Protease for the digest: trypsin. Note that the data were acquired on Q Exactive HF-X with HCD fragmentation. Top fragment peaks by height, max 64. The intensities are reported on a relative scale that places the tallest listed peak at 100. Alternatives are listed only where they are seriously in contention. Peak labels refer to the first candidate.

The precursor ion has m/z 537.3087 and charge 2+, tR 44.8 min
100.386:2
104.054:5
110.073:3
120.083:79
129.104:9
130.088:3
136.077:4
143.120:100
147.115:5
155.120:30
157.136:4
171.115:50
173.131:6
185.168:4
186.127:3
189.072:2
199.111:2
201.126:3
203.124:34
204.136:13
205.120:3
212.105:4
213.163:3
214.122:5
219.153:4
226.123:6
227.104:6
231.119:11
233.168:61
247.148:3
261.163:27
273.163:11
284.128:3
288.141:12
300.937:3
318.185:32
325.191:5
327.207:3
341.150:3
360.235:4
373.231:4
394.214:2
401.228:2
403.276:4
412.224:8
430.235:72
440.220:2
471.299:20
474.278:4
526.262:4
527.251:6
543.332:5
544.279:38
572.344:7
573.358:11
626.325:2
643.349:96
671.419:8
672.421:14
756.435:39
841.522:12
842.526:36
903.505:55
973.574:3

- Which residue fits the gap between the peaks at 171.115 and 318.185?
  The spacing comes out at 147.070. That corresponds to phenylalanine (F), residue mass 147.068.

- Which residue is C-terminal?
  It is lysine (K).

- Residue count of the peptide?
  Residue count: 10.

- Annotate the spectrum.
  [(147.115, "y1"), (204.136, "y2"), (430.235, "y4"), (544.279, "y5"), (643.349, "y6"), (756.435, "y7"), (903.505, "y8"), (171.115, "b2"), (318.185, "b3"), (129.104, "y1-H2O"), (130.088, "y1-NH3"), (186.127, "y2-H2O"), (412.224, "y4-H2O"), (527.251, "y5-NH3"), (626.325, "y6-NH3"), (143.120, "a2"), (185.168, "internal IV-CO"), (199.111, "internal PE-CO"), (212.105, "internal NP"), (213.163, "internal IV"), (214.122, "internal VN"), (219.153, "internal VF-CO"), (227.104, "internal PE"), (233.168, "internal FI-CO"), (247.148, "internal VF"), (261.163, "internal FI"), (284.128, "internal PEG"), (327.207, "internal IVN"), (341.150, "internal NPE"), (360.235, "internal VFI"), (440.220, "internal VNPE"), (474.278, "internal FIVN"), (120.083, "immonium F")]

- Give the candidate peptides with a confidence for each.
  AVFIVNPEGK
Confidence in the match: 99%
Further peaks fit a co-eluting peptide: VMGIVTPQVK/2 at m/z 536.32, with b2 231.119, b3 288.141, b4 401.228, y4 471.299, y5 572.344, y6 671.419, y8 841.522